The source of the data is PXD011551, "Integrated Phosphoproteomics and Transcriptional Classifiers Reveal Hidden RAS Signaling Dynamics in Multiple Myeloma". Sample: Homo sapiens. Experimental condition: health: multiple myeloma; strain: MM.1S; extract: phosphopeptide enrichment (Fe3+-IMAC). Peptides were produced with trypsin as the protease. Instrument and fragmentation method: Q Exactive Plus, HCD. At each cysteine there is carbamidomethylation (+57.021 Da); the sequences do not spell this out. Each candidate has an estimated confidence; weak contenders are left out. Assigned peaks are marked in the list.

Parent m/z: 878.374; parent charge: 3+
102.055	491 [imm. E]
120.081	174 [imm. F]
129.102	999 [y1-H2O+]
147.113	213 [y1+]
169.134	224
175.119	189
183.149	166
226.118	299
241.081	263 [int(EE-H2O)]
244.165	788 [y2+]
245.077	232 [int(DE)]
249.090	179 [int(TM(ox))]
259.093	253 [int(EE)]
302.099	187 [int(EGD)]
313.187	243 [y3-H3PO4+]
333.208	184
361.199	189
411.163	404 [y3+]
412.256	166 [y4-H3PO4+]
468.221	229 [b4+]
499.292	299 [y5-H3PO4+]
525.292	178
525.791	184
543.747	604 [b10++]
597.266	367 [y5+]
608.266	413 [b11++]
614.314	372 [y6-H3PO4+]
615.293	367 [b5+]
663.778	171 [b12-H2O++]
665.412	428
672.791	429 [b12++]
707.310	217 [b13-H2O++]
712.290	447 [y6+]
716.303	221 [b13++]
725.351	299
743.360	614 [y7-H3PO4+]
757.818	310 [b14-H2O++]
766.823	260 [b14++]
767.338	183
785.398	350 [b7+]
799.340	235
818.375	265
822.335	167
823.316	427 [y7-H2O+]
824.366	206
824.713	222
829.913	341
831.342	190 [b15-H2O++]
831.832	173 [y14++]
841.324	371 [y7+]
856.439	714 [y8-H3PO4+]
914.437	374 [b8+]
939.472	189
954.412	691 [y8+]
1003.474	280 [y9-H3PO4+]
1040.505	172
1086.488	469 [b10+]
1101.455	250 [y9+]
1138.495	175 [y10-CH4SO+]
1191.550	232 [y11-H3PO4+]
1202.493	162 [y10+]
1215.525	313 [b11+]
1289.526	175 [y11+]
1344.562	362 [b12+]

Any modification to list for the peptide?
Yep: oxidation on M15 and phosphorylation on S21.

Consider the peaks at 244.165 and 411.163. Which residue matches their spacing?
A gap of 166.998 fits serine (S) with phosphorylation, residue mass 166.998.

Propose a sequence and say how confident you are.
SKDHFGLEGDEESTM(ox)LEDSVS(ph)PK
Confidence: 99%
Other candidates: none close

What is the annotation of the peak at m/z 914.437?
m/z 914.437 is b8+: the first 8 residues (SKDHFGLE), charge 1+.